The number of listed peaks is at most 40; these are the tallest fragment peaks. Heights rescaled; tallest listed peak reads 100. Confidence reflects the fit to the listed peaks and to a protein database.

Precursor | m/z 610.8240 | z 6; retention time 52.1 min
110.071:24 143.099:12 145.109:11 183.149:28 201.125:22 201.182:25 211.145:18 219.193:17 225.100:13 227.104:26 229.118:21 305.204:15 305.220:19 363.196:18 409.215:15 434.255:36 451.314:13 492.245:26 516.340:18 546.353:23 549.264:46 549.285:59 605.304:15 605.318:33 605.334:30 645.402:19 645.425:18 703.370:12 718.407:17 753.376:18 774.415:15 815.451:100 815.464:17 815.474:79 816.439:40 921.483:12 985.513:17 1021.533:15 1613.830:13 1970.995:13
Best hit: [iTRAQ8plex]-EDFGTIDILVHSLANGPEVTK[iTRAQ8plex]PLLETSR
Posterior probability: 90%
Modified residues: an iTRAQ 8-plex tag on the N-terminus and an iTRAQ 8-plex tag on K21; Molecular formula: C149[13C]14H267N41[15N]2O51; Calculated monoisotopic mass: 3659.0032 Da; Share of listed intensity explained: 32%; Bonds covered: 9 of 27; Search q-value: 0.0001; Stretches of unproven order: F3-G4, T5-S12, L13-K21, T26-R28
Interpreted peaks:
mz,ion
110.07,Imm-H
363.20,y3
434.26,b1
492.25,y4
549.29,b2
605.32,y5
718.41,y6
753.38,b4
815.46,y7
816.44,b12 2+
985.51,b16-NH3 2+
1613.83,b12-H2O

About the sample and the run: Sampled organism(s): Arachis hypogaea. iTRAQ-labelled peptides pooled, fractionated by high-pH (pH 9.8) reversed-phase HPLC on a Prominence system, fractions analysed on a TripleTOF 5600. Conditions of this sample: run type: fraction series; material: shell; extract: high-pH reversed-phase peptide fraction; itraq channels: mixed treatment conditions. Enzyme used for proteolysis: trypsin. Mass spectrometer: TripleTOF 5600.